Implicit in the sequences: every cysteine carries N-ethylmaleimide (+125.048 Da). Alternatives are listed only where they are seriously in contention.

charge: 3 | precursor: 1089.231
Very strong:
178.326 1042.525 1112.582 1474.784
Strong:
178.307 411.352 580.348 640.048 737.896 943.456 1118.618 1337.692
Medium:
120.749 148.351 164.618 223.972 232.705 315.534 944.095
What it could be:
  RTQAQVGSDVPPTPSAQAPATSPSSAPVPPAAPK | 60%
  none of these | 40%
Identified fragments:
y24²⁺	1112.582
b10	1042.525
y16	1474.784
y16²⁺	737.896
b9	943.456
y12	1118.618
y6	580.348

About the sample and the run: Species in the dataset: Yarrowia lipolytica and Rhodotorula toruloides. Recorded for this sample: strain: IFO0880; material: cells; method: label-free data-dependent acquisition, Orbitrap Fusion Lumos. Digested with trypsin. Tandem mass spectra were obtained by HCD.